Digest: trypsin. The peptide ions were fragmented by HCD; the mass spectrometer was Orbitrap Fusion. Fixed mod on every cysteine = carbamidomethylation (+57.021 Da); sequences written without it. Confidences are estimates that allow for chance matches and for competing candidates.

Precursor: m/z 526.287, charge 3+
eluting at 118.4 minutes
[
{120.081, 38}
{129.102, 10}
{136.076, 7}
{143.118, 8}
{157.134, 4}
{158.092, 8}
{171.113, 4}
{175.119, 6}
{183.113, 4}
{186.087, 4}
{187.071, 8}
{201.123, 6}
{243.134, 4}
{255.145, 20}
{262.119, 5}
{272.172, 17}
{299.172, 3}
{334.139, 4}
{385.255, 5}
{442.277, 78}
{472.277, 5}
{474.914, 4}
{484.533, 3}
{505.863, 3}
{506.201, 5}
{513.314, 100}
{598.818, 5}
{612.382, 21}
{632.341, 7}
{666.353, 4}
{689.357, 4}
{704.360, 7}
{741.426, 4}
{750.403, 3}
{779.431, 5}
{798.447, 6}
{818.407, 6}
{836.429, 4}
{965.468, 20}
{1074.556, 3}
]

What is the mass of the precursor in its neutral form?
Applying (m/z − 1.00728) × 3 yields 1575.839 Da.

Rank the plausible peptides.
{"FNKLQ(+0.98)FGEVAGLPR": "95%"}

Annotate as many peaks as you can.
120.081 → F immonium
143.118 → internal VA-CO
158.092 → y1-NH3+
171.113 → internal VA
175.119 → y1+
187.071 → internal GE
243.134 → internal LQ(+0.98)
255.145 → y2-NH3+
262.119 → b2+
272.172 → y2+
334.139 → internal Q(+0.98)FG
385.255 → y3+
442.277 → y4+
513.314 → y5+
612.382 → y6+
632.341 → b5+
741.426 → y7+
798.447 → y8+
836.429 → b7+
965.468 → b8+
1074.556 → y10+

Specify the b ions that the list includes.
b2, b5, b7 and b8.

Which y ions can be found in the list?
y1, y2, y3, y4, y5, y6, y7, y8 and y10.

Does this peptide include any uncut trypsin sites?
1 (after K3).

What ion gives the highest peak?
That's y5+ at m/z 513.314, in other words the last 5 residues (AGLPR), charge 1+.